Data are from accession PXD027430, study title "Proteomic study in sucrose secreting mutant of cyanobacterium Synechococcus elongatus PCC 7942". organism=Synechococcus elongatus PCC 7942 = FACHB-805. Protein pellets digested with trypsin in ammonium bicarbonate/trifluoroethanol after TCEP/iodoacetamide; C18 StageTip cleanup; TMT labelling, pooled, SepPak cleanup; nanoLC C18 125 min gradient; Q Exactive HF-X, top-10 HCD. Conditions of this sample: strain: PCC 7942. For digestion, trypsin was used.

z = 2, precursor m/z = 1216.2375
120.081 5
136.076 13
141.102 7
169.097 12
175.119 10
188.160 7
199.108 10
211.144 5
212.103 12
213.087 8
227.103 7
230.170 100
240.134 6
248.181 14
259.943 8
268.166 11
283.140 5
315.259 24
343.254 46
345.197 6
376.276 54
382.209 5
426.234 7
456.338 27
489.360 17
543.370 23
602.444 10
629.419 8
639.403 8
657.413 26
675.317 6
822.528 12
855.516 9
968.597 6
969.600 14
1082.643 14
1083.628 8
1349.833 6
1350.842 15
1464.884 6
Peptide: (+229.16)-IISNPTLNPAVIFGYLLK(+229.16)
Assignment confidence: very high, 99%
Modifications: a TMT 6/10/11-plex tag on the N-terminus and a TMT 6/10/11-plex tag on K18; Calculated monoisotopic mass: 2430.4656 Da; Mass error: -2.1 ppm; Share of listed intensity explained: 82%; Backbone bonds with an ion: 12 of 17; Observed mass: 2430.460 Da
Fragment assignments:
Imm-F 120.08
Imm-Y 136.08
PA-CO internal 141.10
PA internal 169.10
PT internal 199.11
NP internal 212.10
cleaved tag 230.17
PAV internal 268.17
NPA internal 283.14
a1 315.26
b1 343.25
y1 376.28
NPAV internal 382.21
NPTL internal 426.23
b2 456.34
y2 489.36
b3 543.37
y3 602.44
a4 629.42
b4-H2O 639.40
b4 657.41
y5 822.53
b6 855.52
b7 968.60
y6 969.60
b8 1082.64
y10 1349.83